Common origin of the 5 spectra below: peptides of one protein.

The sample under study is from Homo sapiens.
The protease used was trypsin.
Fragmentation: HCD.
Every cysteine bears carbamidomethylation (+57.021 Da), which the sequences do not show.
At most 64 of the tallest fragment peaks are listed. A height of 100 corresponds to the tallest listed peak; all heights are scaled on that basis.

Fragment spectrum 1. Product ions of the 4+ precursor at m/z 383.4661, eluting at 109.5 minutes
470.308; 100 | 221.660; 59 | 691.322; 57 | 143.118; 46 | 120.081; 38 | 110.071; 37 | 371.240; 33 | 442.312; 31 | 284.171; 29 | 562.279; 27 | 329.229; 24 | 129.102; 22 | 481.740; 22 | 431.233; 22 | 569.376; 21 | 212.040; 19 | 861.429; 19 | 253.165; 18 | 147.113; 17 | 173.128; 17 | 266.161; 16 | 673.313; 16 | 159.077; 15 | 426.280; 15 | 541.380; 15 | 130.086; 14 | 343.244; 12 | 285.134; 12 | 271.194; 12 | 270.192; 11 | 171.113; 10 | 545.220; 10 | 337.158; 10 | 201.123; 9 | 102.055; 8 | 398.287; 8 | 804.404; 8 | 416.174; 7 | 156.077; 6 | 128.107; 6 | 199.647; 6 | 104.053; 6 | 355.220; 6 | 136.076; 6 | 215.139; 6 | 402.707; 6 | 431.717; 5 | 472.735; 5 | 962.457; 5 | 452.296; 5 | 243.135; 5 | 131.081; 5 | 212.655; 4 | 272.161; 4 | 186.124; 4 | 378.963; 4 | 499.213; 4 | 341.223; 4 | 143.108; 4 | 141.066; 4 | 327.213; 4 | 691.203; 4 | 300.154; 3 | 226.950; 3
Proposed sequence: IRTVVTGIEMFHK
Confidence: 99%
What each peak is: 102.06 (immonium E), 104.05 (immonium M), 110.07 (immonium H), 120.08 (immonium F), 129.10 (y1-H2O), 130.09 (y1-NH3), 131.08 (internal-TG-CO), 141.07 (internal-TG-H2O), 143.12 (internal-GI-CO), 147.11 (y1), 159.08 (internal-TG), 171.11 (internal-GI), 173.13 (internal-TV-CO), 186.12 (b3++), 201.12 (internal-TV), 215.14 (internal-IE-CO), 243.14 (internal-IE), 253.17 (b2-NH3), 266.16 (y2-H2O), 270.19 (b2), 272.16 (internal-TGI), 284.17 (y2), 285.13 (internal-FH), 300.15 (internal-GIE), 337.16 (y5-H2O++), 343.24 (a3), 355.22 (b7-H2O++), 371.24 (b3), 378.96 (precursor-H2O++++), 402.71 (y6++), 416.17 (internal-MFH), 442.31 (a4), 452.30 (b4-H2O), 470.31 (b4), 472.74 (y8-H2O++), 481.74 (y8++), 541.38 (a5), 545.22 (internal-EMFH), 562.28 (y4), 569.38 (b5), 673.31 (y5-H2O), 691.32 (y5), 804.40 (y6), 861.43 (y7)

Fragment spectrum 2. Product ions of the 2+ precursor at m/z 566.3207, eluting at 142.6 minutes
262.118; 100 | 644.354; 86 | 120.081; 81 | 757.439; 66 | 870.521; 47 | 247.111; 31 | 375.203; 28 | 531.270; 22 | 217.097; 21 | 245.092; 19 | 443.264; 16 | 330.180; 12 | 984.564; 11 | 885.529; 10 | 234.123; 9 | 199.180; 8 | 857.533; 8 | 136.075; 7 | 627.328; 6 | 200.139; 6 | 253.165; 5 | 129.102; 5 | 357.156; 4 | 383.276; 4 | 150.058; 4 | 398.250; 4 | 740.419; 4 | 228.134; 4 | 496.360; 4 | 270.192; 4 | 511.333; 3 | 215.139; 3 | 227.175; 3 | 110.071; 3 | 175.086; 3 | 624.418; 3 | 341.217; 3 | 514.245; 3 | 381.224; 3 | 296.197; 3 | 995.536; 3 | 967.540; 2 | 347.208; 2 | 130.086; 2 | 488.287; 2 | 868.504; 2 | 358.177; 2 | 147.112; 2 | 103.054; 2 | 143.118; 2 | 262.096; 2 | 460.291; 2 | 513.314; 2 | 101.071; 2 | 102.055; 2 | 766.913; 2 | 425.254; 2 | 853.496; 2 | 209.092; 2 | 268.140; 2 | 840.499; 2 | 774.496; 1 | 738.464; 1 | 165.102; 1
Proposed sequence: FNLILRQPM
Confidence: 99%
What each peak is: 101.07 (immonium Q), 120.08 (immonium F), 150.06 (y1), 199.18 (internal-LI-CO), 200.14 (internal-NL-CO), 227.18 (internal-LI), 228.13 (internal-NL), 234.12 (a2), 245.09 (b2-NH3), 247.11 (y2), 262.12 (b2), 270.19 (internal-LR), 341.22 (internal-NLI), 347.21 (a3), 357.16 (y3-H2O), 358.18 (b3-NH3), 375.20 (b3), 383.28 (internal-ILR), 398.25 (internal-LRQ), 443.26 (b7++), 460.29 (a4), 488.29 (b4), 496.36 (internal-LILR), 511.33 (internal-ILRQ), 514.25 (y4-NH3), 531.27 (y4), 627.33 (y5-NH3), 644.35 (y5), 757.44 (y6), 853.50 (y7-NH3), 857.53 (a7), 868.50 (b7-NH3), 870.52 (y7), 885.53 (b7), 967.54 (y8-NH3), 984.56 (y8)

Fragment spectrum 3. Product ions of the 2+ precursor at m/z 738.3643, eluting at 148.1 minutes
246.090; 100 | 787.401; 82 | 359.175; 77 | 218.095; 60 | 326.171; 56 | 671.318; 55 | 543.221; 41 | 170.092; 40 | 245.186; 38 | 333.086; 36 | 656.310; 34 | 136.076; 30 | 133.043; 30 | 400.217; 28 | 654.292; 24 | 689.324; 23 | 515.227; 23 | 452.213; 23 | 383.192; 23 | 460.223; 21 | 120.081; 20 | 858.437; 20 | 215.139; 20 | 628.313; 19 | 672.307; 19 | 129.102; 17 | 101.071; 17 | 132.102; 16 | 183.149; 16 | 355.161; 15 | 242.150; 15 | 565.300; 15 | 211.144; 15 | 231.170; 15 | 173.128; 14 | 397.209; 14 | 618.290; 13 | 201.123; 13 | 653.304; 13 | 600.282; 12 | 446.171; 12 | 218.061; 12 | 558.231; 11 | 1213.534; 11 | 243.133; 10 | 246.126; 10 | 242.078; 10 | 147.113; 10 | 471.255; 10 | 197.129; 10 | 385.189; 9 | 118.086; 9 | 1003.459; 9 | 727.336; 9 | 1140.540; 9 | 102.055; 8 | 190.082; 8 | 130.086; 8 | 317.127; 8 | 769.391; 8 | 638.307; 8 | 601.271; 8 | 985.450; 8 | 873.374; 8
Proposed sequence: NMITGTAPLDGCIL
Confidence: 99%
What each peak is: 132.10 (y1), 133.04 (immonium C(cam)), 183.15 (internal-PL-CO), 197.13 (internal-IT-H2O), 211.14 (internal-PL), 215.14 (internal-IT), 218.06 (internal-GC), 218.10 (a2), 245.19 (y2), 246.09 (b2), 326.17 (internal-PLD), 333.09 (internal-DGC), 359.18 (b3), 383.19 (internal-PLDG), 397.21 (internal-APLD), 446.17 (internal-LDGC), 460.22 (b4), 543.22 (internal-PLDGC), 600.28 (b6-H2O), 618.29 (b6), 656.31 (internal-PLDGCI), 671.32 (b7-H2O), 672.31 (b7-NH3), 689.32 (b7), 769.39 (y7-H2O), 787.40 (y7), 858.44 (y8), 1213.53 (b12-H2O)

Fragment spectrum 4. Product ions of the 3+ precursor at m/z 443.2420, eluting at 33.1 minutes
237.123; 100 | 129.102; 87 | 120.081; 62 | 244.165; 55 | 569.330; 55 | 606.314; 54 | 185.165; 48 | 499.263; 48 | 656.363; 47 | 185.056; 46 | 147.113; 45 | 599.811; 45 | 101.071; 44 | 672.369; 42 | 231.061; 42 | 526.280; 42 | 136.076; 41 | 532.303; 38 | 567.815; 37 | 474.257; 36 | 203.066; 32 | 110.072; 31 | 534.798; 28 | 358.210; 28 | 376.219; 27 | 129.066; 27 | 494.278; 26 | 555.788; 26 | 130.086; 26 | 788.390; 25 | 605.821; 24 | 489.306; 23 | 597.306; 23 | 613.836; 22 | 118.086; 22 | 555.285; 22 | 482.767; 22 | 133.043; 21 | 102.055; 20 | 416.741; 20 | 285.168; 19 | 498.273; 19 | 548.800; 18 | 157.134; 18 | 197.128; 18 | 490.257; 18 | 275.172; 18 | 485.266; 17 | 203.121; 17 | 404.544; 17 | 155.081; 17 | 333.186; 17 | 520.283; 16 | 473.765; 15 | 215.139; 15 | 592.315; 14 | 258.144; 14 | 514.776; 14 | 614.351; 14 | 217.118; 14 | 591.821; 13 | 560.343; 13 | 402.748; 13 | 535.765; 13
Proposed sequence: TYVRDKPHVNV
Confidence: 99%
What each peak is: 110.07 (immonium H), 118.09 (y1), 136.08 (immonium Y), 237.12 (a2), 473.77 (y8-H2O++), 474.26 (y8-NH3++), 482.77 (y8++), 490.26 (b8-H2O++), 499.26 (b8++), 520.28 (b4), 532.30 (y9++), 548.80 (b9++), 597.31 (b10-NH3++), 605.82 (b10++), 613.84 (y10++)

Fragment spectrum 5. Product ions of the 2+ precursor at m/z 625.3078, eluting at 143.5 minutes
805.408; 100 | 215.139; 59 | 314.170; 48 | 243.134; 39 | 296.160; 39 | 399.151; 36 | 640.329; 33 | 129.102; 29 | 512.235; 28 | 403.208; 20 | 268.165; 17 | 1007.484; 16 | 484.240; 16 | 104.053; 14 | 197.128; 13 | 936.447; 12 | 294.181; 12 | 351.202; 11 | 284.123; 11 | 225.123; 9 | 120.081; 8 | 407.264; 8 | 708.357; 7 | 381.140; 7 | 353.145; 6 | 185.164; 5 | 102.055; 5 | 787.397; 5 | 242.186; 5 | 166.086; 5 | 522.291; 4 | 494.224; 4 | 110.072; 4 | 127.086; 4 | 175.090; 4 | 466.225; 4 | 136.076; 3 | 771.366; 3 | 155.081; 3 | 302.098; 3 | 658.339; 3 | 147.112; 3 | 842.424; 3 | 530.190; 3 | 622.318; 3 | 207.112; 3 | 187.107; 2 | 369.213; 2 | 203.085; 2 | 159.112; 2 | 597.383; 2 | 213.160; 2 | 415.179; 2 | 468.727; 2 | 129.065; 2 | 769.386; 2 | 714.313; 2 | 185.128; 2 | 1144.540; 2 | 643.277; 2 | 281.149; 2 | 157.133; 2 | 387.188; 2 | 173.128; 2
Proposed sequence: ELAMPGEDLKF
Confidence: 99%
What each peak is: 102.06 (a1), 104.05 (immonium M), 120.08 (immonium F), 127.09 (internal-PG-CO), 155.08 (internal-PG), 157.13 (internal-LA-CO), 166.09 (y1), 175.09 (internal-AM-CO), 185.13 (internal-LA), 203.09 (internal-AM), 215.14 (a2), 225.12 (b2-H2O), 242.19 (internal-LK), 243.13 (b2), 284.12 (internal-PGE), 294.18 (y2), 296.16 (b3-H2O), 302.10 (internal-GED), 314.17 (b3), 399.15 (internal-PGED), 403.21 (y7++), 407.26 (y3), 415.18 (internal-GEDL), 468.73 (y8++), 512.24 (internal-PGEDL), 522.29 (y4), 640.33 (internal-PGEDLK), 708.36 (y6), 787.40 (y7-H2O), 805.41 (y7), 936.45 (y8), 1007.48 (y9)

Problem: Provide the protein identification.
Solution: Elongation factor Tu, mitochondrial (TUFM, P49411).

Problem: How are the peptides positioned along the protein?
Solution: TYVRDKPHVNV (53-63), NMITGTAPLDGCIL (139-152), IRTVVTGIEMFHK (302-314), ELAMPGEDLKF (399-409), FNLILRQPM (409-417).

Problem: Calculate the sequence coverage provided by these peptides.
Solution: Residue count: 57 covered of 455 total (13%).